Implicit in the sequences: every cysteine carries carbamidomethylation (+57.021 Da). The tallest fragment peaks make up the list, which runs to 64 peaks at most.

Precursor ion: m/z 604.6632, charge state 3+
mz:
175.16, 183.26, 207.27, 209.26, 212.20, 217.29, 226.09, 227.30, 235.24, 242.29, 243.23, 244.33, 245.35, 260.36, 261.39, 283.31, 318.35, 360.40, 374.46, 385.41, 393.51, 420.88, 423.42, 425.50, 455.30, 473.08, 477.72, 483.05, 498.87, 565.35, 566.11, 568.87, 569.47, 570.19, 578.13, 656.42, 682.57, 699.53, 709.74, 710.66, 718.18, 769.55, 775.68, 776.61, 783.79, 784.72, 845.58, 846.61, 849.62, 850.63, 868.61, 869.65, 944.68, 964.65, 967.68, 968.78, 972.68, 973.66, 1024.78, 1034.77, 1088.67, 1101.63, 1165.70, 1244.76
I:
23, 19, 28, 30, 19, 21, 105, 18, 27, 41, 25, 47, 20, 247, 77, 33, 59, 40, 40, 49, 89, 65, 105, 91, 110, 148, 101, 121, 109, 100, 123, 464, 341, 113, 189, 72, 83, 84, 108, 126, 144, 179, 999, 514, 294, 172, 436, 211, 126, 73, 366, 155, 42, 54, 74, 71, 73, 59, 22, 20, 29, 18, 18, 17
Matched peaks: 318.35 [y3 +GNK] | 455.30 [y4 +H] | 845.58 [y8] | 423.42 [y8^2] | 944.68 [y9 +V] | 473.08 [y9^2] | 769.55 [b7] | 385.41 [b7^2] | 868.61 [b8 +V] | 967.68 [b9 +V] | 1024.78 [b10 +G] | 1244.76 [b12 +GY] | 244.33 [y2-NH3] | 569.47 [a5] | 846.61 [y8 iso1] | 869.65 [b8 iso1]
Top candidate: LVRVEGDVVGGYLHGNK - confident, 99%
Mods: none
Chemical formula: C80H130N24O24
Calculated monoisotopic mass: 1810.9690 Da
Precursor mass error: -0.7 ppm
Share of listed intensity explained: 30%
Bond coverage: 7 of 16
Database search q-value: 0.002
Measured neutral mass: 1810.968 Da

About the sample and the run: The protease used was trypsin. Measurements were performed with LTQ Orbitrap Velos as the instrument. Fragment masses are of low resolution, good to about 0.5 m/z.